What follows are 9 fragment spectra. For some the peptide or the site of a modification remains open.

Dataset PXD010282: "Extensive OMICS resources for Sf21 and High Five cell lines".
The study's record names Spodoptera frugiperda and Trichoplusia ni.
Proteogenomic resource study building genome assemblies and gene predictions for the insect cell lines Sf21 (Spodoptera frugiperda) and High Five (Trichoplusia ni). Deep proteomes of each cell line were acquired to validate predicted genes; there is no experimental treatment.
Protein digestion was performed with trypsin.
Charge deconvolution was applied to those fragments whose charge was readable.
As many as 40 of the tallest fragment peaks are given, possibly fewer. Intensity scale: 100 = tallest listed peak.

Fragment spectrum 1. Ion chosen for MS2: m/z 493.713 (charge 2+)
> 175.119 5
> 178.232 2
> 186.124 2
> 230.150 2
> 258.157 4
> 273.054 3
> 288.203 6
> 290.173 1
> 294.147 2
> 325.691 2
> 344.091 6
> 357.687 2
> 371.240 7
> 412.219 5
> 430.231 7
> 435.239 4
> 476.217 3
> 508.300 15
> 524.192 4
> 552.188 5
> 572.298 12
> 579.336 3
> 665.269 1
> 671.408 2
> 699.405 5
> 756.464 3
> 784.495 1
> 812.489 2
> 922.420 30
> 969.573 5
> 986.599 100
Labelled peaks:
y4-CH4SO: 508.30
y4: 572.30
y3-CH4SO: 371.24
b3: 344.09
b5: 552.19
y1: 175.12
y2-CH4SO: 258.16
y3: 435.24
a5: 524.19
y5-CH4SO: 579.34
b2: 273.05
y6-CH4SO^2: 325.69
y6^2: 357.69
b6: 665.27
Candidates:
1. C[Pyro-carbamidomethyl]EAAHLM[Oxidation]R (confidence 75%)

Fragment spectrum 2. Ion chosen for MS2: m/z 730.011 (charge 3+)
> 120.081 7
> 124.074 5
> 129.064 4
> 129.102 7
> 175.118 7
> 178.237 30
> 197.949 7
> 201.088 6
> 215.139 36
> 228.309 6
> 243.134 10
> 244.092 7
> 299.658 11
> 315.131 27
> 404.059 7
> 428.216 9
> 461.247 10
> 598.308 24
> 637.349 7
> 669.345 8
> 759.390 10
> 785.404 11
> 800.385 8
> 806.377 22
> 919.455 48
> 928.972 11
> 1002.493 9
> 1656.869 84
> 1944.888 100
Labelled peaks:
y16: 1944.89
a2: 215.14
y5: 598.31
y5^2: 299.66
y13^2: 785.40
b2: 243.13
y4: 461.25
y6: 669.35
y7: 800.39
y1: 175.12
Candidates:
1. ELEMDLREELEMAHANTR via the M+1 peak (confidence 90%)
Order taken from the database: E1-L2, E3-D5, L6-E11, A15-T17

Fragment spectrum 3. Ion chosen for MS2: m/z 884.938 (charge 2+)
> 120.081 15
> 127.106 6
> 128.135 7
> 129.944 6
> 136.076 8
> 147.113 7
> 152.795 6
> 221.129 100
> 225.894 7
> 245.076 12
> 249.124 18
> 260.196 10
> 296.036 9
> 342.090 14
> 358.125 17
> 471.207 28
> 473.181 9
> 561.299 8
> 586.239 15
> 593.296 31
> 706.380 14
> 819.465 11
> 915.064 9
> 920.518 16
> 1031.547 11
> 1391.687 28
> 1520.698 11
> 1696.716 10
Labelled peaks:
a2: 221.13
y5: 593.30
b2: 249.12
y8: 920.52
Imm-F: 120.08
y6: 706.38
internal EN[Deamidated]: 245.08
y9-NH3: 1031.55
y7: 819.47
y2: 260.20
y1: 147.11
Candidates:
1. TFEN[Deamidated]DLQTLLSMDIK (confidence 80%)
2. TFENDLQ[Deamidated]TLLSMDIK (confidence 10%)

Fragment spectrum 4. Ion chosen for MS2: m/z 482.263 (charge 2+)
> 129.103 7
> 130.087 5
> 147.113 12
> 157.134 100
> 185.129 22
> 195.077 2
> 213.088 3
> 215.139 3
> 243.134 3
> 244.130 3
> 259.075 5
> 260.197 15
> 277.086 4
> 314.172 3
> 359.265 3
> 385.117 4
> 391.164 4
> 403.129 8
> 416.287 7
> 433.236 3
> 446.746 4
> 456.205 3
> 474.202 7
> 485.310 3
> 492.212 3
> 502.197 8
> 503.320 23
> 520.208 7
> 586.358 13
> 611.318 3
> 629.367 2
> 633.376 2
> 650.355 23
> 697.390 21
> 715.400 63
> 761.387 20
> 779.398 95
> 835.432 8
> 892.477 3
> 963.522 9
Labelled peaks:
a2: 157.13
y7: 779.40
y7-CH4SO: 715.40
y5: 503.32
y6: 650.36
b2: 185.13
y7-H2O: 761.39
y2: 260.20
y6-CH4SO: 586.36
y1: 147.11
prec: 963.52
y4: 416.29
y1-H2O: 129.10
y1-NH3: 130.09
internal EM[Oxidation]-H2O: 259.08
internal EM[Oxidation]: 277.09
y8^2: 446.75
internal M[Oxidation]SGV: 391.16
y8: 892.48
internal IE-CO: 215.14
internal IE: 243.13
internal SGV: 244.13
y5-H2O: 485.31
b3: 314.17
y3: 359.27
Candidates:
1. AIEM[Oxidation]SGVLK (confidence 98%)
Order taken from the database: none

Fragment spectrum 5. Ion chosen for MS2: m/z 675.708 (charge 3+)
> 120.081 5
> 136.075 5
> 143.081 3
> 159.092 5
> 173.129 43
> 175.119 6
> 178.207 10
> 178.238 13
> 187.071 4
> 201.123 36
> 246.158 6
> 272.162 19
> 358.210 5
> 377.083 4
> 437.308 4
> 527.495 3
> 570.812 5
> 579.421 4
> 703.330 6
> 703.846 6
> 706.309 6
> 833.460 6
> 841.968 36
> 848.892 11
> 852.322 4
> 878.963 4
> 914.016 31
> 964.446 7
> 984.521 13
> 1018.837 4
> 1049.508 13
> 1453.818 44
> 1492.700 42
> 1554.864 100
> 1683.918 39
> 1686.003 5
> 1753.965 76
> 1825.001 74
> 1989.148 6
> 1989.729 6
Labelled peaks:
y15: 1554.86
y17: 1753.97
y18: 1825.00
y14: 1453.82
a2: 173.13
y16^2: 841.97
b2: 201.12
b3: 272.16
y10: 984.52
y16-NH3^2: 833.46
y1: 175.12
y2: 246.16
y11^2: 570.81
internal GE: 187.07
internal AA: 143.08
Candidates:
1. SLAAQTSLLRPGELAAAEAR (confidence 90%)
Order taken from the database: S1-L2, S7-L9, P11-E18

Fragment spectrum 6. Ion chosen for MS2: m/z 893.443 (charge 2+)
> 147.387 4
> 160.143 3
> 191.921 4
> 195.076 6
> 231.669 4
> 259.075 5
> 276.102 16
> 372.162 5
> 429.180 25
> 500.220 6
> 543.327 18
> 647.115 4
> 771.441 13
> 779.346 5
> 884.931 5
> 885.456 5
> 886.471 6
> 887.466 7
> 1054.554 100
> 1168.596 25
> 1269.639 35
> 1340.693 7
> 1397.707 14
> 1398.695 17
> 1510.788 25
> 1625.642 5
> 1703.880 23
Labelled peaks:
y10: 1054.55
y12: 1269.64
y11: 1168.60
b4-NH3: 429.18
y15: 1510.79
y5: 543.33
b2: 276.10
y14: 1397.71
y7: 771.44
y13: 1340.69
b5-NH3: 500.22
y8: 886.47
prec-NH3^2: 884.93
b3-NH3: 372.16
b2-NH3: 259.08
Candidates:
1. QM[Oxidation]LGATNPADS[Formyl]LPGTIR (confidence 90%)
Order taken from the database: Q1-M2, P8-A9, S11-L12, P13-R17

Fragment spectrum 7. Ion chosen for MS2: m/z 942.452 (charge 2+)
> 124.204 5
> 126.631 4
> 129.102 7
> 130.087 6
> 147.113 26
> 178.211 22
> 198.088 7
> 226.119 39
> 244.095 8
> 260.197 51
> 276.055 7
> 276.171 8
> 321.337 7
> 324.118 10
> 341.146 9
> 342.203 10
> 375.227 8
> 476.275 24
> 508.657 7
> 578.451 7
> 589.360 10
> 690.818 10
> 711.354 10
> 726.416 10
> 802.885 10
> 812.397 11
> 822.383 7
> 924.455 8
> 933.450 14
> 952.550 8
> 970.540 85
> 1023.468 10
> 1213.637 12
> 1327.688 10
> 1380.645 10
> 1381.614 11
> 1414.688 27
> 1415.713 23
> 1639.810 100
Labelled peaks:
y14: 1639.81
y8: 970.54
y2: 260.20
internal PQ: 226.12
y12: 1414.69
y1: 147.11
y4: 476.28
prec-NH3^2: 933.45
y10: 1213.64
internal PFHLTD: 711.35
y6: 726.42
y5: 589.36
b3-NH3: 324.12
y11: 1327.69
b3: 341.15
b2: 244.10
y3: 375.23
y1-H2O: 129.10
y1-NH3: 130.09
Candidates:
1. QDPQSNNEPFHLTDIK via the M+1 peak (confidence 99%)
Order taken from the database: Q1-D2, N7-E8, P9-F10

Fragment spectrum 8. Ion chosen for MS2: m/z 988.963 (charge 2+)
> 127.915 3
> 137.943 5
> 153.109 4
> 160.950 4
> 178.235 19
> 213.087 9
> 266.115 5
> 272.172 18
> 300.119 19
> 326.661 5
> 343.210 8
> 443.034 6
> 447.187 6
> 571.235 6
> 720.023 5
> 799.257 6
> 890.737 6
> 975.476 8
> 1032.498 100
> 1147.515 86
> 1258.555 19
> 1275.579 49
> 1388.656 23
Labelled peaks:
y9: 1032.50
y10: 1147.52
y11: 1275.58
y12: 1388.66
y11-NH3: 1258.56
internal PDS: 300.12
y2: 272.17
internal PD: 213.09
y3: 343.21
y8: 975.48
internal PDSF: 447.19
Candidates:
1. AAPDSFLQN[Deamidated]GPC[Carbamidomethyl]FEVAPR (confidence 90%)
Order taken from the database: A1-F6, P11-V15, P17-R18

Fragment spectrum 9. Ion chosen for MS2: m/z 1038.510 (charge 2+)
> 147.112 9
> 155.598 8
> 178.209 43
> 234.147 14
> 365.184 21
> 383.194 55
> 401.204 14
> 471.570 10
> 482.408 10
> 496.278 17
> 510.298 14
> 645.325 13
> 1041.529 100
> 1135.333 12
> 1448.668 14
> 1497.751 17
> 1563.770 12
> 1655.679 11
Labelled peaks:
y9: 1041.53
b4-H2O: 383.19
b5-H2O: 496.28
y2: 234.15
y12: 1448.67
y4: 510.30
b4: 401.20
internal PAEAYL: 645.33
y1: 147.11
Candidates:
1. EGLTILMM[Oxidation]EPAEAYLYSK via the M+1 peak (confidence 50%)
2. EGLTILM[Oxidation]MEPAEAYLYSK via the M+1 peak (confidence 40%)